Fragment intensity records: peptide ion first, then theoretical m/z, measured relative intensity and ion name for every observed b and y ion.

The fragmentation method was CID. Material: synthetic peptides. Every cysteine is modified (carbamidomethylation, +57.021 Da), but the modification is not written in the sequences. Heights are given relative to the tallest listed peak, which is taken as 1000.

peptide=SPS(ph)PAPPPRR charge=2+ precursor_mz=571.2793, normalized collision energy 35
(479.24,1000) y8++
(395.74,510) y7++
(622.38,280) y5
(520.18,180) b5
(311.69,120) y5++
(347.21,70) y6++
(525.33,40) y4
(527.76,40) y9++
(790.47,40) y7
(352.09,30) b3
(175.12,20) y1
(449.14,20) b4
(617.23,20) b6
(967.44,20) b9
(428.27,10) y3
(484.22,10) b9++

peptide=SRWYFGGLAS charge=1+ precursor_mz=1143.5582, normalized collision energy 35
(1038.52,1000) b9
(1056.53,760) y9
(967.48,210) b8
(854.39,110) b7
(740.35,80) b5
(551.28,60) y6
(797.37,60) b6
(593.28,40) b4
(714.35,40) y7
(900.43,40) y8
(347.19,30) y4
(430.22,30) b3

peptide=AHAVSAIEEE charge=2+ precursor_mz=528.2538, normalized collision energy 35
(650.36,1000) b7
(779.40,1000) b8
(908.45,710) b9
(454.73,610) b9++
(519.23,390) y4
(406.15,320) y3
(277.10,220) y2
(537.28,150) b6
(677.30,140) y6
(379.21,120) b4
(390.21,90) b8++
(466.24,70) b5
(590.27,40) y5
(325.68,30) b7++
(492.74,30) y9++
(280.14,20) b3

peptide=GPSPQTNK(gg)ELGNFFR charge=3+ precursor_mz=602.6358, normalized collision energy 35
(782.90,1000) y12++
(640.32,750) y5
(583.30,350) y4
(753.40,350) y6
(826.41,350) y13++
(670.34,150) y10++
(562.80,120) y8++
(467.22,110) b5
(527.25,110) b9++
(882.45,100) y7
(242.11,90) b3
(469.26,90) y3
(619.82,90) y9++
(377.21,70) y6++
(322.19,60) y2
(568.27,50) b6
(734.37,50) y11++
(441.73,40) y7++
(462.73,40) b8++
(669.33,30) b12++
(339.17,20) b4
(682.32,20) b7
(742.86,20) b13++
(816.39,20) b14++
(924.45,20) b8
(1053.50,20) b9
(175.12,10) y1
(612.30,10) b11++

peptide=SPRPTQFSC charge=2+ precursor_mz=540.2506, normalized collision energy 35
(448.21,1000) y7++
(814.42,350) b7
(901.45,330) b8
(266.08,230) y2
(667.35,210) b6
(179.05,180) y1
(739.31,180) y6
(341.19,160) b3
(413.15,140) y3
(451.23,120) b8++
(496.73,60) y8++
(185.09,40) b2
(407.71,40) b7++
(438.25,30) b4
(642.26,20) y5
(895.41,20) y7

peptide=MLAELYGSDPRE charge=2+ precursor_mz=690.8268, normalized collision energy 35
(401.21,1000) y3
(660.29,720) y6
(980.44,710) b9
(823.36,520) y7
(721.36,360) b6
(558.30,220) b5
(603.27,170) y5
(617.30,170) b11++
(936.44,170) y8
(865.41,160) b8
(516.24,150) y4
(1136.52,140) y10
(778.38,130) b7
(445.21,90) b4
(1065.48,90) y9
(625.31,70) y11++
(316.17,60) b3
(245.13,50) b2
(568.76,50) y10++
(468.72,40) y8++
(1249.61,20) y11
(304.16,10) y2
(412.18,10) y7++
(1233.59,10) b11

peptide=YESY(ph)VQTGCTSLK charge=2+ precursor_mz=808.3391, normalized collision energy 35
(894.43,1000) y8
(766.38,980) y7
(665.33,810) y6
(993.50,750) y9
(1323.57,600) y11
(662.29,480) y11++
(722.24,400) b5
(850.30,280) b6
(951.35,190) b7
(1236.53,180) y10
(293.11,170) b2
(608.31,160) y5
(623.17,140) b4
(726.81,120) y12++
(448.28,110) y4
(347.23,80) y3
(1008.37,60) b8
(1469.57,60) b12
(1269.45,50) b10
(380.15,40) b3
(1356.48,40) b11
(1168.40,30) b9
(1452.61,30) y12
(260.20,20) y2
(383.69,20) y7++
(447.72,20) y8++
(618.77,20) y10++
(333.17,10) y6++

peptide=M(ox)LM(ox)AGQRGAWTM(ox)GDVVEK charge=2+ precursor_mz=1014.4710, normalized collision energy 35
(474.29,1000) y4
(941.42,667) b17++
(1554.65,667) b14
(820.38,500) b7
(877.40,500) b8
(884.41,500) y16++
(948.44,500) b9
(1134.52,500) b10
(375.22,333) y3
(589.32,333) y5
(646.34,333) y6
(777.83,333) b14++
(827.36,333) b15++
(894.42,333) y8
(1080.50,333) y9
(1208.56,333) y11
(1235.57,333) b11
(1752.79,333) b16
(793.38,167) y7
(1364.66,167) y12
(1653.72,167) b15

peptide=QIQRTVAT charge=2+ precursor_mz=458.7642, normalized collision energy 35
(399.24,1000) b7++
(391.22,636) y4
(726.43,636) b6
(191.10,455) y2
(363.72,364) b6++
(675.38,273) y6
(797.46,182) b7
(547.32,91) y5

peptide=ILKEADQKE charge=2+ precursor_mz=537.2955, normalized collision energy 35
(670.38,1000) b6
(404.21,530) y3
(424.21,300) y7++
(519.24,280) y4
(847.42,270) y7
(463.77,180) b8++
(719.32,170) y6
(480.75,140) y8++
(555.35,110) b5
(798.44,90) b7
(590.28,80) y5
(227.18,70) b2
(484.31,70) b4
(276.16,60) y2
(926.53,60) b8
(355.27,30) b3
(960.50,20) y8

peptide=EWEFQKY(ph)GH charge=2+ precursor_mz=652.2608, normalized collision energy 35
(587.74,1000) y8++
(859.35,690) y6
(584.22,670) y4
(430.18,640) y6++
(494.70,530) y7++
(456.13,300) y3
(1148.44,270) b8
(574.73,170) b8++
(988.39,150) y7
(445.17,140) b3
(712.28,120) y5
(546.22,110) b7++
(316.13,90) b2
(213.10,70) y2
(720.30,70) b5
(592.24,60) b4
(848.39,30) b6
(1091.42,30) b7
(356.64,20) y5++
(424.70,10) b6++

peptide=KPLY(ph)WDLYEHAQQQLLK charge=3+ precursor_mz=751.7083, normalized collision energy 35
(685.88,1000) y11++
(713.32,610) b10++
(957.94,600) y14++
(828.49,590) y7
(483.28,530) y8++
(1054.01,450) b16++
(629.40,390) y5
(1063.01,380) y16++
(743.39,370) y12++
(1014.48,310) y15++
(965.55,280) y8
(997.46,280) b15++
(644.79,230) b9++
(883.38,220) b6
(996.46,190) b7
(757.46,170) y6
(547.80,160) y9++
(940.92,160) b14++
(812.86,120) b12++
(836.43,120) y13++
(1257.66,120) y10
(501.34,110) y4
(260.20,100) y2
(373.28,100) y3
(1159.52,100) b8
(876.89,90) b13++
(1094.60,90) y9
(582.27,80) b4
(442.19,70) b6++
(580.26,60) b8++
(1288.56,50) b9
(768.35,40) b5
(226.15,30) b2
(291.64,30) b4++
(384.68,30) b5++
(414.75,30) y7++
(498.73,30) b7++
(315.20,20) y5++
(339.24,20) b3
(379.23,20) y6++
(748.83,20) b11++
(1370.74,20) y11
(1624.72,20) b12
(251.17,10) y4++
(1496.66,10) b11

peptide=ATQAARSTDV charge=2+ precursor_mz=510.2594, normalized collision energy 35
(451.72,1000) b9++
(648.33,621) y6
(787.41,552) b8
(719.37,310) y7
(233.11,241) y2
(372.19,241) b4
(421.19,241) y4
(599.33,241) b6
(902.43,241) b9
(443.22,207) b5
(577.29,172) y5
(301.15,138) b3
(686.36,103) b7
(474.74,69) y9++
(334.16,34) y3